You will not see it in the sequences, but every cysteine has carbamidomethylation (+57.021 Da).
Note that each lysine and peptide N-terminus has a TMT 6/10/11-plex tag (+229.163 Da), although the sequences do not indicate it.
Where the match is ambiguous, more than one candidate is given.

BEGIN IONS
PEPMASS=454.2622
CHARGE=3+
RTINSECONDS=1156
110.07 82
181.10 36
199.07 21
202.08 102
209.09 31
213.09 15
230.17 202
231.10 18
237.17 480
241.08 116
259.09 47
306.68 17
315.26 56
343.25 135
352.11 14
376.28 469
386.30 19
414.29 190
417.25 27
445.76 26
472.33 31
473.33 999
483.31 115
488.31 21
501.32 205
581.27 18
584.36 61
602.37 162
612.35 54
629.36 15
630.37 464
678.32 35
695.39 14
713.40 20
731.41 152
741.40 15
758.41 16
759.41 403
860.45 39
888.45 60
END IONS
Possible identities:
  IASEEEPK 0.99
Modified residues: only the fixed ones | Molecular formula: C54[13C]8H103N11[15N]2O20 | Cleavages seen: 7 of 7 | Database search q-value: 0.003 | Observed mass: 1359.765 Da | Order not shown by the fragments: none
What each peak is: 376.28 -> y1 +K, 473.33 -> y2 +P, 237.17 -> y2++, 602.37 -> y3 +E, 731.41 -> y4 +E, 860.45 -> y5 +E, 343.25 -> b1 +I, 414.29 -> b2 +A, 501.32 -> b3 +S, 630.37 -> b4 +E, 759.41 -> b5 +E, 888.45 -> b6 +E, 584.36 -> y3-H2O, 713.40 -> y4-H2O, 483.31 -> b3-H2O, 612.35 -> b4-H2O, 741.40 -> b5-H2O, 315.26 -> a1, 386.30 -> a2, 231.10 -> internal EE-CO, 241.08 -> internal EE-H2O, 259.09 -> internal EE, 230.17 -> cleaved tag

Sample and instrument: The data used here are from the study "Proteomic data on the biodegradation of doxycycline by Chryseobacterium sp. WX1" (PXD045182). Sample species: Chryseobacterium sp. P567. Recorded for this sample: strain: WX1; material: cells; time: 24 h; medium: doxycycline degradation medium. Digestion of the proteins employed trypsin. Fragmentation was carried out by HCD, with Orbitrap Exploris 480 as the instrument.